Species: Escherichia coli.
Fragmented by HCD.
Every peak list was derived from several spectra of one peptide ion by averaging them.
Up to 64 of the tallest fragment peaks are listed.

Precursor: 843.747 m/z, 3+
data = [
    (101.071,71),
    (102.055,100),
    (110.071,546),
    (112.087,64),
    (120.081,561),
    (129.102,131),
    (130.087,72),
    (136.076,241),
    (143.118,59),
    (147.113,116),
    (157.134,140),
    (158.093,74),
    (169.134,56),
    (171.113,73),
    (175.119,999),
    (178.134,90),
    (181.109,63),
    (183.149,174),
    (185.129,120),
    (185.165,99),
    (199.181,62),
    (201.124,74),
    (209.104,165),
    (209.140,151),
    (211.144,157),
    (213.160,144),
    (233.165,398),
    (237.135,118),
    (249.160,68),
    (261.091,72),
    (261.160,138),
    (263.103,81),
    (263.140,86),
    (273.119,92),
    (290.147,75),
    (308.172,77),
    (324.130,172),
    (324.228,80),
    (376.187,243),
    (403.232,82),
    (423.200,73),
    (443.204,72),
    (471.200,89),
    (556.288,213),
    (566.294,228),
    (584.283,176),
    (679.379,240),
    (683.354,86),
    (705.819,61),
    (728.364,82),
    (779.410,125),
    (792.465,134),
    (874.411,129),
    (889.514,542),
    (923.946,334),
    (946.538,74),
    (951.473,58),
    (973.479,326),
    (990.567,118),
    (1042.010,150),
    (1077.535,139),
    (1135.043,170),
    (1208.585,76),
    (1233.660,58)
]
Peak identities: 175.119 -> y1 +R; 290.147 -> y2 +D; 403.232 -> y3 +I; 566.294 -> y4 +Y; 679.379 -> y5 +L; 792.465 -> y6 +L; 889.514 -> y7 +P; 990.567 -> y8 +T; 1233.660 -> y10 +NE; 874.411 -> y14^2+; 923.946 -> y15^2+ +V; 973.479 -> y16^2+ +V; 1042.010 -> y17^2+ +H; 1077.535 -> y18^2+ +A; 1135.043 -> y19^2+ +D; 1208.585 -> y20^2+ +F; 261.160 -> b2 +LF; 376.187 -> b3 +D; 584.283 -> b5 +AH; 683.354 -> b6 +V; 705.819 -> b12^2+; 158.093 -> y1-NH3; 273.119 -> y2-NH3; 233.165 -> a2; 556.288 -> a5; 181.109 -> internal-AH-CO; 183.149 -> internal-PL-CO; 209.104 -> internal-AH; 209.140 -> internal-HV-CO; 211.144 -> internal-PL; 237.135 -> internal-HV; 263.103 -> internal-FD; 263.140 -> internal-VY; 308.172 -> internal-AHV; 324.130 -> internal-DAH; 324.228 -> internal-PLL; 423.200 -> internal-DAHV; 471.200 -> internal-FDAH; 102.055 -> imm(E); 110.071 -> imm(H); 112.087 -> imm(R-NH3); 120.081 -> imm(F); 136.076 -> imm(Y)
Match: LFDAHVVYEAENETPLLYIDR with a sodium ion in place of a proton (+21.982 Da); the site is not settled 99%
Protein: 3-isopropylmalate dehydratase large subunit (leuC, P0A6A6)
Residues: 9-29
Protein's organism: Escherichia coli